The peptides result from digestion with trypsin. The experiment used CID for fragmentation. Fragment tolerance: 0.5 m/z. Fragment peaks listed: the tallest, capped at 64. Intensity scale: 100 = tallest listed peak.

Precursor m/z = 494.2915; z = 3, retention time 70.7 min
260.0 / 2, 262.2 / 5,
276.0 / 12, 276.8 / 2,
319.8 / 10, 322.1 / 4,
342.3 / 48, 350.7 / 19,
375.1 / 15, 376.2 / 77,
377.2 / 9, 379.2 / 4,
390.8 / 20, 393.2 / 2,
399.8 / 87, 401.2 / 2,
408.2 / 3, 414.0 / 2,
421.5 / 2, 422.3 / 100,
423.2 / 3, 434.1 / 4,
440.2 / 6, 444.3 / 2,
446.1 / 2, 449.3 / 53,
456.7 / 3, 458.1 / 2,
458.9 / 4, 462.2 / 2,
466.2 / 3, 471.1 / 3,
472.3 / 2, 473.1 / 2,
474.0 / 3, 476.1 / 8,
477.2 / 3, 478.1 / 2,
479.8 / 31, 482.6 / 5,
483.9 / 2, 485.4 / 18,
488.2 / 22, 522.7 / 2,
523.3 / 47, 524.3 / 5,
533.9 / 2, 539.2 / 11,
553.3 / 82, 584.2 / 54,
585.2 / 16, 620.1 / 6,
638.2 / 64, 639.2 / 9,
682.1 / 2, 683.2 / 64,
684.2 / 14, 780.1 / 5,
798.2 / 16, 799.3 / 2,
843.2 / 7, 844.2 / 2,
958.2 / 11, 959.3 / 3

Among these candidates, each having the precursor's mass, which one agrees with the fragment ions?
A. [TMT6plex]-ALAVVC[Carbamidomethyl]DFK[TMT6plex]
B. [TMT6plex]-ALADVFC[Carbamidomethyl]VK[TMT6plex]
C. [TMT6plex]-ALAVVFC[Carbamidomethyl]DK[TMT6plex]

A
The b and y ions that match come to 15 for A, 4 for B and 9 for C.

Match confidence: almost certain, 99%
Annotated peaks: {"y2++": 262.2, "y3++": 319.8, "b5++": 342.3, "y1": 376.2, "y1 13C": 377.2, "y4-H2O++": 390.8, "y4++": 399.8, "b6++": 422.3, "y5++": 449.3, "b7++": 479.8, "precursor-H2O+++": 488.2, "y2": 523.3, "y2 13C": 524.3, "b8++": 553.3, "b4": 584.2, "b4 13C": 585.2, "y3-H2O": 620.1, "y3": 638.2, "y3 13C": 639.2, "b5": 683.2, "b5 13C": 684.2, "y4": 798.2, "y4 13C": 799.3, "b6": 843.2, "b6 13C": 844.2, "b7": 958.2, "b7 13C": 959.3}